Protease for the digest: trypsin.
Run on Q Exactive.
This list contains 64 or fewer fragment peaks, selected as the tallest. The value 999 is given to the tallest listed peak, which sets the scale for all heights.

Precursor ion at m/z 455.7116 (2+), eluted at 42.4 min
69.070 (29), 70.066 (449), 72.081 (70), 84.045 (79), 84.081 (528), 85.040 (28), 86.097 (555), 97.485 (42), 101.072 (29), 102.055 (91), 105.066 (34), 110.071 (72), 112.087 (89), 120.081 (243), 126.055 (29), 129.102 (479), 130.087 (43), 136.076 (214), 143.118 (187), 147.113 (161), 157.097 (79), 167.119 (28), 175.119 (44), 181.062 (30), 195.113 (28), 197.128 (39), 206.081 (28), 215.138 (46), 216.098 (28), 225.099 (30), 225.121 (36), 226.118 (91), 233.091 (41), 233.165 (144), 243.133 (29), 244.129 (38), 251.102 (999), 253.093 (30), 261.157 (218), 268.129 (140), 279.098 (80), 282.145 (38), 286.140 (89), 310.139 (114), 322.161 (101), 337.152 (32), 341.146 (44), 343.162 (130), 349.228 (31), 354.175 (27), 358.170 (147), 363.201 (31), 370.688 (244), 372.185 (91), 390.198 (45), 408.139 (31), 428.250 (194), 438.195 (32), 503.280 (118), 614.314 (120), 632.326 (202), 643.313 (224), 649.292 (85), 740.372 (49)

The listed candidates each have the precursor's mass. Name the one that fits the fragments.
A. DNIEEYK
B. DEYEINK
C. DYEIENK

Answer: C

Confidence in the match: almost certain
Explained peaks: 84.045 -> immonium E-H2O; 84.081 -> immonium K-NH3; 86.097 -> immonium L/I; 102.055 -> immonium E; 129.102 -> y1-H2O; 130.087 -> y1-NH3; 136.076 -> immonium Y; 147.113 -> y1; 244.129 -> y2-NH3; 251.102 -> a2; 261.157 -> y2; 279.098 -> b2; 372.185 -> y3-H2O; 390.198 -> y3; 408.139 -> b3; 503.280 -> y4; 614.314 -> y5-H2O; 632.326 -> y5